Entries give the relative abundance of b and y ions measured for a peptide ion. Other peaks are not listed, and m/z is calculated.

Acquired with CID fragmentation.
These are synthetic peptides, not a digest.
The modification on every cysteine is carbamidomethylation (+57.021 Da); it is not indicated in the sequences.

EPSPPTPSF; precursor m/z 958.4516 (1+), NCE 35
350.171; 80 y3
548.271; 60 y5
609.288; 80 b6
645.324; 1000 y6
732.356; 240 y7
793.373; 70 b8
829.409; 20 y8

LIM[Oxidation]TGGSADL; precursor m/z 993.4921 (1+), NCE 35
374.211; 50 b3
475.258; 60 b4
519.241; 40 y6
532.280; 50 b5
589.301; 100 b6
620.289; 220 y7
676.333; 140 b7
747.371; 340 b8
767.324; 340 y8
862.398; 1000 b9

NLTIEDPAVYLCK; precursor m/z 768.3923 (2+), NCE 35
228.134; 121 b2
307.143; 81 y2
329.182; 121 b3
377.202; 20 y6²⁺
420.228; 202 y3
425.728; 121 y7²⁺
442.266; 212 b4
547.763; 61 y9²⁺
571.309; 131 b5
583.291; 768 y4
604.305; 101 y10²⁺
654.829; 717 y11²⁺
682.359; 121 y5
686.336; 333 b6
711.371; 151 y12²⁺
753.396; 141 y6
850.449; 444 y7
854.425; 111 b8
953.494; 364 b9
965.476; 606 y8
1094.519; 1000 y9
1116.557; 192 b10
1207.603; 545 y10
1229.641; 131 b11
1308.650; 596 y11
1389.672; 141 b12

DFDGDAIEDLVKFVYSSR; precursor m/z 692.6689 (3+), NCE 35
262.151; 30 y2
263.103; 80 b2
306.161; 10 y5²⁺
349.183; 30 y3
378.130; 40 b3
379.695; 10 y6²⁺
435.151; 20 b4
443.743; 30 y7²⁺
493.277; 20 y8²⁺
512.246; 130 y4
550.178; 60 b5
607.332; 190 y10²⁺
611.315; 50 y5
621.215; 60 b6
659.812; 20 b12²⁺
671.854; 130 y11²⁺
728.396; 130 y12²⁺
733.346; 40 b13²⁺
734.299; 30 b7
758.383; 50 y6
763.914; 140 y13²⁺
782.880; 80 b14²⁺
821.428; 80 y14²⁺
849.938; 290 y15²⁺
863.342; 10 b8
864.412; 20 b15²⁺
907.928; 1000 b16²⁺
1190.521; 20 b11

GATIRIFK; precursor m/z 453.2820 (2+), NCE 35
129.066; 60 b2
147.113; 210 y1
230.114; 80 b3
282.187; 20 y4²⁺
294.181; 170 y2
306.695; 30 b6²⁺
338.729; 90 y5²⁺
343.198; 30 b4
380.229; 280 b7²⁺
389.253; 1000 y6²⁺
407.265; 140 y3
424.771; 230 y7²⁺
499.299; 220 b5
563.366; 270 y4
612.383; 370 b6
676.450; 240 y5
759.451; 930 b7
777.498; 460 y6

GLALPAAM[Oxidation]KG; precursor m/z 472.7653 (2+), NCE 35
171.113; 60 b2
204.134; 30 y2
242.150; 280 b3
295.652; 40 y6²⁺
352.194; 30 y7²⁺
355.234; 450 b4
387.713; 90 y8²⁺
422.207; 20 y4
435.249; 50 b9²⁺
452.287; 20 b5
493.244; 10 y5
523.324; 10 b6
590.297; 1000 y6
594.361; 10 b7
703.381; 120 y7
741.396; 40 b8
774.418; 100 y8

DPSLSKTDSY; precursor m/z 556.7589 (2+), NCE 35
182.081; 180 y1
213.087; 110 b2
269.113; 120 y2
300.119; 140 b3
365.193; 20 b7²⁺
384.140; 30 y3
407.203; 30 y7²⁺
413.203; 150 b4
422.706; 30 b8²⁺
450.719; 50 y8²⁺
466.222; 270 b9²⁺
485.188; 40 y4
499.245; 200 y9²⁺
500.235; 150 b5
613.283; 150 y5
628.330; 60 b6
700.315; 1000 y6
729.378; 60 b7
813.399; 180 y7
844.405; 130 b8
900.431; 190 y8
931.437; 250 b9

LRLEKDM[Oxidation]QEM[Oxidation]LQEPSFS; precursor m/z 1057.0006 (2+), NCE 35
437.203; 636 y4
512.319; 227 b4
566.246; 91 y5
640.414; 182 b5
694.304; 45 y6
710.352; 45 b11²⁺
755.441; 591 b6
774.381; 182 b12²⁺
807.388; 636 y7
838.903; 864 b13²⁺
887.429; 91 b14²⁺
902.476; 91 b7
922.408; 182 y15²⁺
930.945; 273 b15²⁺
954.424; 91 y8
1004.479; 955 b16²⁺
1030.535; 136 b8
1159.578; 273 b9
1306.613; 182 b10
1358.560; 136 y11
1419.697; 318 b11
1547.756; 455 b12
1601.682; 91 y13
1676.798; 1000 b13

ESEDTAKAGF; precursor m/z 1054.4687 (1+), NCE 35
422.240; 190 y4
461.151; 30 b4
493.277; 60 y5
562.199; 40 b5
594.325; 250 y6
633.236; 270 b6
709.352; 100 y7
761.331; 200 b7
832.368; 1000 b8
838.394; 40 y8
889.390; 330 b9
925.426; 110 y9